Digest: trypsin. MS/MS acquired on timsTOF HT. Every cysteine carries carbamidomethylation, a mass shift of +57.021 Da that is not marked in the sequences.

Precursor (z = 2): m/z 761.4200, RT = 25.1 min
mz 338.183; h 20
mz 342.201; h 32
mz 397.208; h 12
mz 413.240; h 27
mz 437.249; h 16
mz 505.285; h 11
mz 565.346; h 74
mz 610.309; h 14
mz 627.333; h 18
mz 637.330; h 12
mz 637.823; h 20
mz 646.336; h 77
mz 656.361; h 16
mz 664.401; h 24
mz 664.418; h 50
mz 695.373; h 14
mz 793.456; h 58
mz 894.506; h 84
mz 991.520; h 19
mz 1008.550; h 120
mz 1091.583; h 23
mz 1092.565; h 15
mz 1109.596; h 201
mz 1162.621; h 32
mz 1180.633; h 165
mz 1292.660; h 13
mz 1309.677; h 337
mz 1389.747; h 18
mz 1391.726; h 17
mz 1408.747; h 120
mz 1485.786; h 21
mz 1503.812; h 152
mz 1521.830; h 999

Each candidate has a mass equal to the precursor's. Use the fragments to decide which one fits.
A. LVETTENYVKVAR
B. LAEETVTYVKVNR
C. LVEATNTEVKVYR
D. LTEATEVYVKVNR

C = LVEATNTEVKVYR.

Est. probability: 99%
Assignments:
1521.830 prec
1309.677 y11
1109.596 y9
1180.633 y10
1408.747 y12
1008.550 y8
894.506 y7
646.336 y11-H2O(2+)
565.346 y4
793.456 y6
664.418 y5
342.201 b3
1162.621 y10-H2O
413.240 b4
1091.583 y9-H2O
338.183 y2
991.520 y8-NH3
1391.726 y12-NH3
437.249 y3
1092.565 y9-NH3
1292.660 y11-NH3